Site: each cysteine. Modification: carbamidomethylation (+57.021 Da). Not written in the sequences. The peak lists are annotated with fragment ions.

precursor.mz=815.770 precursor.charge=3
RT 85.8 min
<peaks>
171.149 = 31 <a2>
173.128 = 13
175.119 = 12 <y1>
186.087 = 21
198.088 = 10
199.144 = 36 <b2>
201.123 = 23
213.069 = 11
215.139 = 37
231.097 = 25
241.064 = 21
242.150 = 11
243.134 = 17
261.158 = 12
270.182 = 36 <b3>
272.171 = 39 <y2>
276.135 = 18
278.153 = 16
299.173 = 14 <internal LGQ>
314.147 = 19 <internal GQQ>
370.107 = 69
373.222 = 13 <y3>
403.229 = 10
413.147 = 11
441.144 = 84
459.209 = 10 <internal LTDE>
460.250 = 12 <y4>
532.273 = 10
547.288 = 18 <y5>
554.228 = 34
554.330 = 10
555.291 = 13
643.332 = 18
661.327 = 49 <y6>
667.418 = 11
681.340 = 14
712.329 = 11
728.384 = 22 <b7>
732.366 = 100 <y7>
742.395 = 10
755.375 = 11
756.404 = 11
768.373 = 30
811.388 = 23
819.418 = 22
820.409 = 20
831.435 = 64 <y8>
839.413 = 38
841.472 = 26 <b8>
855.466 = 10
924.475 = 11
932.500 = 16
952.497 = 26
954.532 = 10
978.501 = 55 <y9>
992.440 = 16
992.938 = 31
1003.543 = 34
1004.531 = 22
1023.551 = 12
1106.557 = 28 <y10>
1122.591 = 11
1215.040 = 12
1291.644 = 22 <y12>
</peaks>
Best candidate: VVALTDEILSLGQQFVANSSTPR (confidence 99%)
PTMs: none; Molecular formula: C107H177N29O36; Calculated mass: 2444.2911 Da; Matched intensity: 40%; Bonds covered: 15 of 22; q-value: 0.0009; From protein: Peptidase M3A/M3B catalytic domain-containing protein (PSYICH_LOCUS4122, A0A9P0CPI1); Residues: 192-214; Taxon: Psylliodes chrysocephalus; Precursor neutral mass: 2444.288 Da; Residues the ladder does not order: L4-E7, L9-L11, G12-Q13

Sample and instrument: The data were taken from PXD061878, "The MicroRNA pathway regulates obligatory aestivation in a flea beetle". Species sampled: Psylliodes chrysocephalus. Recorded for this sample: material: whole body, adult females (pool of 4). Enzyme: trypsin. How were the spectra acquired? On Q Exactive, using HCD.